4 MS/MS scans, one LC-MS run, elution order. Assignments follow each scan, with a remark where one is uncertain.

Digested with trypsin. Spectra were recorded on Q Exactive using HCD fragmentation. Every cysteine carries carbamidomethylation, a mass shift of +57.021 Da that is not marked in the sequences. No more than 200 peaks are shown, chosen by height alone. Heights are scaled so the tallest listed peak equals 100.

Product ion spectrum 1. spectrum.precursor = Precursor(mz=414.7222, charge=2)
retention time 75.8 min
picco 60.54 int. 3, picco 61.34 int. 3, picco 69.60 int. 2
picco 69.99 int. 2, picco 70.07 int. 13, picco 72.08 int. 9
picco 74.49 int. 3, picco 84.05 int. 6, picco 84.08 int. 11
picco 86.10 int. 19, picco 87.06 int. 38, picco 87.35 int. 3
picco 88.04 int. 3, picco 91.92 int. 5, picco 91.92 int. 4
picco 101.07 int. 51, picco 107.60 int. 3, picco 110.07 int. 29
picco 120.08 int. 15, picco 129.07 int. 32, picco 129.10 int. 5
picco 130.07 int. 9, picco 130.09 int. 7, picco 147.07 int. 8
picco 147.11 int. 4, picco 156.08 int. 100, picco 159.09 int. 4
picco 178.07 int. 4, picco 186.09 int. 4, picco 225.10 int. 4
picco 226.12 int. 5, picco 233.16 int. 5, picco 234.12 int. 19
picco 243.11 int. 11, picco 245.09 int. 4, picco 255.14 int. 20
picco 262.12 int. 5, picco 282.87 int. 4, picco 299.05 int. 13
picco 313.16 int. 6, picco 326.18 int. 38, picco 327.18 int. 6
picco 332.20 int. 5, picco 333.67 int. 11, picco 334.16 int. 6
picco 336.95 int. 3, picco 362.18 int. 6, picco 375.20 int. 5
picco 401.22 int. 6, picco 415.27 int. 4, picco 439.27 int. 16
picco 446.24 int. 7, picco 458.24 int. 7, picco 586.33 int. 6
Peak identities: y1 +H = 156.08 | y2 +V = 255.14 | y3 +A = 326.18 | y4 +I = 439.27 | y5 +F = 586.33 | b2 +GA = 129.07 | b3 +N = 243.11 | b3-H2O = 225.10 | a2 = 101.07 | int AN = 186.09 | int NF-CO = 234.12 | int NF = 262.12 | int FIA = 332.20 | int NFI = 375.20 | int ANFI = 446.24 | immonium V = 72.08 | immonium L/I = 86.10 | immonium N = 87.06 | immonium H = 110.07 | immonium F = 120.08 | y3 13C = 327.18
Potential peptides:
1) GANFIAVH [near certain, 99%]
Specificity: one end was not made by the enzyme

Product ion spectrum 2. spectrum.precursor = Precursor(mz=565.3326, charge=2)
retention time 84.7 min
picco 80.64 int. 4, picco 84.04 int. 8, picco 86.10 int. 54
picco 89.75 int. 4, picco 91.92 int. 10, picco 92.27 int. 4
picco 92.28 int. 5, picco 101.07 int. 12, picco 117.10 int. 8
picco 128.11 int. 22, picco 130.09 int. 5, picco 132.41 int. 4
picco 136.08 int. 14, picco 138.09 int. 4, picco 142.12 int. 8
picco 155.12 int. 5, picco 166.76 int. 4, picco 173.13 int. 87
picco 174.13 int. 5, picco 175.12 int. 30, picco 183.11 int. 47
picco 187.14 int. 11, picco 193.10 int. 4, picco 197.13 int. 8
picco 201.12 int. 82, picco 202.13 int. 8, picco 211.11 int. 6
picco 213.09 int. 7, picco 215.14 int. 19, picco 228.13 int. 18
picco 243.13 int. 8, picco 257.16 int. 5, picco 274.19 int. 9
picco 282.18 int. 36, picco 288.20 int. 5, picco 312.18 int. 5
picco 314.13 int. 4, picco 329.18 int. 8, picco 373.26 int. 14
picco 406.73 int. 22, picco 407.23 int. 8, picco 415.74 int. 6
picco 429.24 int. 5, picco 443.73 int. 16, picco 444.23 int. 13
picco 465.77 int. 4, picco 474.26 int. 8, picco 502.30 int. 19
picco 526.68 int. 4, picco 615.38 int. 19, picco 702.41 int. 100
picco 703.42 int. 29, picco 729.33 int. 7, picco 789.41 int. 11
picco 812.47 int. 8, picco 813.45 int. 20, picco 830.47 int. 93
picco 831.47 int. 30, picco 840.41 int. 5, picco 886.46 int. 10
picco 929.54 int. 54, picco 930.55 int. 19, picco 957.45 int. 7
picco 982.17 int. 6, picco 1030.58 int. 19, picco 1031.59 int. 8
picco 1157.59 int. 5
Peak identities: -
Potential peptides: not identified

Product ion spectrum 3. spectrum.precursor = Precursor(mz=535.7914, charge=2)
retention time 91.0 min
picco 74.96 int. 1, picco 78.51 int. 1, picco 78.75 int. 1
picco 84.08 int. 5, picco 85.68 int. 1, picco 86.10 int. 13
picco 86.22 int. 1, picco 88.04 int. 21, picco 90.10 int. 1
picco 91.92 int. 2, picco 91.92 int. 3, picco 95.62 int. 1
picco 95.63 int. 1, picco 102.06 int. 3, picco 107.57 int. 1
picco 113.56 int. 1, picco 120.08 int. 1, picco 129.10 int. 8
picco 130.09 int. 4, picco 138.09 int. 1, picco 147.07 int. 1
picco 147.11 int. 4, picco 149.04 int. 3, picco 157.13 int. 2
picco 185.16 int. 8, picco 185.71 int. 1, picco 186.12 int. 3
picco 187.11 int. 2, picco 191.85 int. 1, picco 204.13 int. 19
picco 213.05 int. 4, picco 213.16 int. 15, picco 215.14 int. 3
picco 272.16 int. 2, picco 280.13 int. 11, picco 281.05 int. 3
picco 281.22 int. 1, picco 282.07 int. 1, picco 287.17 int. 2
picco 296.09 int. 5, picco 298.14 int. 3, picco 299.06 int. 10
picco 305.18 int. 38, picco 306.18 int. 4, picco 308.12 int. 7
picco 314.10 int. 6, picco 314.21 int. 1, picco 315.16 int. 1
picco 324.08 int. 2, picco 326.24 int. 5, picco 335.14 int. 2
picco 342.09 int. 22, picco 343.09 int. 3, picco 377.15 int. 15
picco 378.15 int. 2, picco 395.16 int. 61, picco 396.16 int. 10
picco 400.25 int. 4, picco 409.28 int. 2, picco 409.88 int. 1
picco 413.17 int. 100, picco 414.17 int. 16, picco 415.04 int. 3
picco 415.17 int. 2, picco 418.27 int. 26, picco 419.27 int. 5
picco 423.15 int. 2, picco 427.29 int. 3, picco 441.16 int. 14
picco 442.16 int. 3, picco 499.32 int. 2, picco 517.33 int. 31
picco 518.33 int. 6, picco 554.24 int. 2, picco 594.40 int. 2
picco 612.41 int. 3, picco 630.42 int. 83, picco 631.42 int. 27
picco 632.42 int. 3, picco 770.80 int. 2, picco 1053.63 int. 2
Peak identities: y1 +K = 147.11 | y2 +G = 204.13 | y3 +T = 305.18 | y4 +L = 418.27 | y5 +V = 517.33 | y6 +I = 630.42 | b2 +D(-h2o)D = 213.05 | b3 +E = 342.09 | b4 +V = 441.16 | b5 +I = 554.24 | y1-H2O = 129.10 | y1-NH3 = 130.09 | y2-H2O = 186.12 | y2-NH3 = 187.11 | y3-H2O = 287.17 | y4-H2O = 400.25 | y5-H2O = 499.32 | y6-H2O = 612.41 | b3-H2O = 324.08 | b4-H2O = 423.15 | a3 = 314.10 | a4 = 413.17 | int VI-CO = 185.16 | int VI = 213.16 | int LT = 215.14 | int LTG = 272.16 | int VLT = 314.21 | int IVL = 326.24 | int IVLT = 427.29 | immonium K-NH3 = 84.08 | immonium L/I = 86.10 | immonium D = 88.04 | immonium E = 102.06 | y3 13C = 306.18 | b3 13C = 343.09 | a4 13C = 414.17 | a4 13C2 = 415.17 | y4 13C = 419.27 | b4 13C = 442.16 | y5 13C = 518.33 | y6 13C = 631.42 | y6 13C2 = 632.42
Potential peptides:
1) D(-h2o)DEVIVLTGK [toss-up, 45%]
2) DD(-h2o)EVIVLTGK [toss-up, 45%]
The fragments leave the site open.

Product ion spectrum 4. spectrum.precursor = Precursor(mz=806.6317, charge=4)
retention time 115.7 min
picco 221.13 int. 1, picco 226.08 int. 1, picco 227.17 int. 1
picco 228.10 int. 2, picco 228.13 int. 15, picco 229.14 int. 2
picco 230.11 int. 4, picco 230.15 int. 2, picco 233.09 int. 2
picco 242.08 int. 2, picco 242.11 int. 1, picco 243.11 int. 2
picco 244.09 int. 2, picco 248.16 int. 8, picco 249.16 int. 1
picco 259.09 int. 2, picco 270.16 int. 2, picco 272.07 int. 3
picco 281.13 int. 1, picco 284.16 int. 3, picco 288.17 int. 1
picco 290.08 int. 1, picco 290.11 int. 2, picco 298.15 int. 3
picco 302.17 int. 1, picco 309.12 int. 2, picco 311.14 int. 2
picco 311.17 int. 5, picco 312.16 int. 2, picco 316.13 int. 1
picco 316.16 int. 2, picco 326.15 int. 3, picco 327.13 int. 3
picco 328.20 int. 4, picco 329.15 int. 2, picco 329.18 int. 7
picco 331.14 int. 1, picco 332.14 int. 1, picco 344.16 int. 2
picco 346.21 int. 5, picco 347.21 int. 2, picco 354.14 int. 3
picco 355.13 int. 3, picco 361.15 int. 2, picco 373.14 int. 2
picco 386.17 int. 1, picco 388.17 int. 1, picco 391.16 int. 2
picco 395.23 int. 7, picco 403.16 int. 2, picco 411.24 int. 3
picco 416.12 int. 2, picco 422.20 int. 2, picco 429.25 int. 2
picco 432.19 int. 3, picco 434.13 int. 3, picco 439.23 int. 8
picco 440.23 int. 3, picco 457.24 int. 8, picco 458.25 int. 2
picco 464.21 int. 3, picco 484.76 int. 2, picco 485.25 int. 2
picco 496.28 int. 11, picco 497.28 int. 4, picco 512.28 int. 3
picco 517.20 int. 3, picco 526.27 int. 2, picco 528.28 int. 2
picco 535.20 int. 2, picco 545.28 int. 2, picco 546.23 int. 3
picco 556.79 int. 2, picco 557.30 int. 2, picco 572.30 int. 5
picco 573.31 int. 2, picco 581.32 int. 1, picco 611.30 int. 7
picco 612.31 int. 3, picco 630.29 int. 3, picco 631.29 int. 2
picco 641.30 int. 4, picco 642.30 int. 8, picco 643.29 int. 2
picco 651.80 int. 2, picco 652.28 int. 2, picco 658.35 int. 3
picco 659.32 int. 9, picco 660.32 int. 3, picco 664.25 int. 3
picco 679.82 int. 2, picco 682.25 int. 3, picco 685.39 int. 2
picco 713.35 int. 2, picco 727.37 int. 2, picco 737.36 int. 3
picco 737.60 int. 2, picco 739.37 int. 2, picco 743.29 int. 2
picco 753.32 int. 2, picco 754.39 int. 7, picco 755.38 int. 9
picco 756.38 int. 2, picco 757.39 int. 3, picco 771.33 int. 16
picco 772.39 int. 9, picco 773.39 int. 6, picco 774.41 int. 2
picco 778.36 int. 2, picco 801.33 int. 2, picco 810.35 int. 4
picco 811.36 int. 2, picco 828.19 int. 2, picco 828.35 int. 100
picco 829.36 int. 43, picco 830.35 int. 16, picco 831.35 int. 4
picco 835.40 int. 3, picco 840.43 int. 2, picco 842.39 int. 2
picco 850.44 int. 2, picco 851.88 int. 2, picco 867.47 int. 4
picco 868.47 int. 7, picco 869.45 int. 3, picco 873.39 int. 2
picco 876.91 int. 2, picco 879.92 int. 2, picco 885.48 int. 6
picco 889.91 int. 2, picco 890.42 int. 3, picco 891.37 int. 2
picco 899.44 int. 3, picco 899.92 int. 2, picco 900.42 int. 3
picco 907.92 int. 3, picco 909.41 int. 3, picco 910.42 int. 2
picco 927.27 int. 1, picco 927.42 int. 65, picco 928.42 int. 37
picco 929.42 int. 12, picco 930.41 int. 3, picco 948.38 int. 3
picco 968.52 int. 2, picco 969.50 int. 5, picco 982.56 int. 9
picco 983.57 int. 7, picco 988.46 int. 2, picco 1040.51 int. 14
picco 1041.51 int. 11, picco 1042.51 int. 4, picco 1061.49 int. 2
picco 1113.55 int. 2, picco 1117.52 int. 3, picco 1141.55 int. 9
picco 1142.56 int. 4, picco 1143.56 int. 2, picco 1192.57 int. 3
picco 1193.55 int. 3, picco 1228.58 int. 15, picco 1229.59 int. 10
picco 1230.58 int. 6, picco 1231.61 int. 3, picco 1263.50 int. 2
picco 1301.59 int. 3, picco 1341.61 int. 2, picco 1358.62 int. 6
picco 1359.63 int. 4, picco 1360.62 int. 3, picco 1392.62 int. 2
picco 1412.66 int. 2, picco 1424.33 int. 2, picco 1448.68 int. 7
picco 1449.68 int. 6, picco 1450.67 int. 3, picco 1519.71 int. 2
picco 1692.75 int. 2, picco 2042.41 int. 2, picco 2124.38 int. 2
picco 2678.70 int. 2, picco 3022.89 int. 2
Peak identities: -
Potential peptides: unidentified